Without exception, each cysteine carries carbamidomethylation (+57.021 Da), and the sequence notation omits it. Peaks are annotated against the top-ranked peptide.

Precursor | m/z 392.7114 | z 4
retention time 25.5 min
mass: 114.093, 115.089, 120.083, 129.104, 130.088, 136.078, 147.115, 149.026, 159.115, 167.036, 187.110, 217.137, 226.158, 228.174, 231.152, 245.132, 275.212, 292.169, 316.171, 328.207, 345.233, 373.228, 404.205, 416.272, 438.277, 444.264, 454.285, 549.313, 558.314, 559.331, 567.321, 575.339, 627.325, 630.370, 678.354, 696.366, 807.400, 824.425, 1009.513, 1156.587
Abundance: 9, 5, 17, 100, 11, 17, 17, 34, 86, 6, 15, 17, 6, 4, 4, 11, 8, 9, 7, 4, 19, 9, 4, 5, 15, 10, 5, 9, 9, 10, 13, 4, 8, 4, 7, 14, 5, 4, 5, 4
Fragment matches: y1-H2O = 129.10, a2 = 159.12, Y immonium = 136.08, y1 = 147.12, PF-CO internal = 217.14, F immonium = 120.08, y3 = 438.28, b2 = 187.11, y5 = 696.37, y4 = 567.32, y1-NH3 = 130.09, PF internal = 245.13, b5 = 559.33, KPFA internal = 444.26, y4-H2O = 549.31, YK internal = 292.17, KPF internal = 373.23, y10 2+ = 627.33, y2 = 275.21, PFA internal = 316.17, y5-H2O = 678.35, KP internal = 226.16, y6-NH3 = 807.40, y8 = 1009.51, VK internal = 228.17, y6 = 824.43, y6-NH3 2+ = 404.21, b6 = 630.37, y9 = 1156.59
Sequence: SVKPFANQEEYKK
Posterior probability: 0.99
Could also be: nothing close
Modified residues: none | Molecular formula: C71H110N18O22 | Calculated monoisotopic mass: 1566.8042 Da | Matched intensity: 81% | Backbone bonds with an ion: 11 of 12 | Source protein: Peroxisomal carnitine O-octanoyltransferase (CROT, Q9UKG9) | Location: 38-50 | Neutral mass: 1566.816 Da | Order taken from the database: S1-V2

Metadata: In terms of species, the sample is from Homo sapiens. Fragmentation: HCD.